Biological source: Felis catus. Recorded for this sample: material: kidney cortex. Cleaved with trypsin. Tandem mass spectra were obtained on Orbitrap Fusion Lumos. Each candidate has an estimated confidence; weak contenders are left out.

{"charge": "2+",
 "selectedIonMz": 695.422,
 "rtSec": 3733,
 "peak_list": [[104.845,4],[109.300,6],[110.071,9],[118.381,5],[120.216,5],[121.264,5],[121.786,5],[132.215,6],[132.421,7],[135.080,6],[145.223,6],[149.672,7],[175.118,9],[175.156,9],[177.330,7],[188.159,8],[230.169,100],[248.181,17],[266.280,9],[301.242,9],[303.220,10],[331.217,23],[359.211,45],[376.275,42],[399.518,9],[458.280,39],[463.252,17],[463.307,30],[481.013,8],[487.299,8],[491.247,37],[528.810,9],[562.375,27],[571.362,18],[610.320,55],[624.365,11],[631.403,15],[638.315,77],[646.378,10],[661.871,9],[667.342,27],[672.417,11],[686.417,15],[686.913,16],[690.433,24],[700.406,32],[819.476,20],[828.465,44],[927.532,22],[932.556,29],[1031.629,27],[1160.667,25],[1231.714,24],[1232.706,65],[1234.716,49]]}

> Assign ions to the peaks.
376.275 = y1, 463.307 = y2, 562.375 = y3, 690.433 = y4, 819.476 = y5, 932.556 = y6, 1031.629 = y7, 359.211 = b1, 458.280 = b2, 571.362 = b3, 700.406 = b4, 828.465 = b5, 927.532 = b6, 672.417 = y4-H2O, 331.217 = a1, 686.417 = p-H2O²⁺, 686.913 = p-NH3²⁺, 230.169 = cleaved tag

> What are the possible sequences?
[TMT6plex]-EVLEQVSK[TMT6plex], probability 99%